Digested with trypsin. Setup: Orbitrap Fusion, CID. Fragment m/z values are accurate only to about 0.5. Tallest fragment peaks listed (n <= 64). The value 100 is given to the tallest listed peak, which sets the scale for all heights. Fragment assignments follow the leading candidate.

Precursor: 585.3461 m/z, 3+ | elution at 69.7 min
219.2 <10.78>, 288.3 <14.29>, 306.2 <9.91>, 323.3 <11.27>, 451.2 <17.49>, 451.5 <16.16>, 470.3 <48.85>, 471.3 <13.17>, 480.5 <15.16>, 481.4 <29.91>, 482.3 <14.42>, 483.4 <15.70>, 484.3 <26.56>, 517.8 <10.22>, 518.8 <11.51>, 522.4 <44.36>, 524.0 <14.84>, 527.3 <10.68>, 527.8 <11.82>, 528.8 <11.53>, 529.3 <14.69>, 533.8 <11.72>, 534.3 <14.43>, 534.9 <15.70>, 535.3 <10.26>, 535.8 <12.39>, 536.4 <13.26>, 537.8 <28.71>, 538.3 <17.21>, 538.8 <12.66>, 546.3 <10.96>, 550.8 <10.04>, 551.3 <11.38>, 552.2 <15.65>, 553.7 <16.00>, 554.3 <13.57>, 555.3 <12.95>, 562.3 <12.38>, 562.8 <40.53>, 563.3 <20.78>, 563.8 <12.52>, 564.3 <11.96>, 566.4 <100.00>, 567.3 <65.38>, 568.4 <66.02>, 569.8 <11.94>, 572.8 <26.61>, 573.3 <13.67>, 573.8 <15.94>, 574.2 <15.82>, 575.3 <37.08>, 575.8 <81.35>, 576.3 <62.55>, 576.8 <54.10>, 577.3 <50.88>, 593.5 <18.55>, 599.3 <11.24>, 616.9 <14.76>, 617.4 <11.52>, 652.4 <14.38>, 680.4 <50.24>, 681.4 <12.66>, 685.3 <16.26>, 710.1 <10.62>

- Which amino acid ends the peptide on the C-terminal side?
  Lysine, symbol K.

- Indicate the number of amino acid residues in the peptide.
  It has 11 residues.

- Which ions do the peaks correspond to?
  y1 451.5
y2 522.4
y3 593.5
y4 680.4
y7²⁺ 483.4
b6²⁺ 481.4
b9²⁺ 616.9
y4 isotope 681.4

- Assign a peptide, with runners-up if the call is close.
  NLK[iTRAQ8plex]EDGISAAK[iTRAQ8plex] (very high)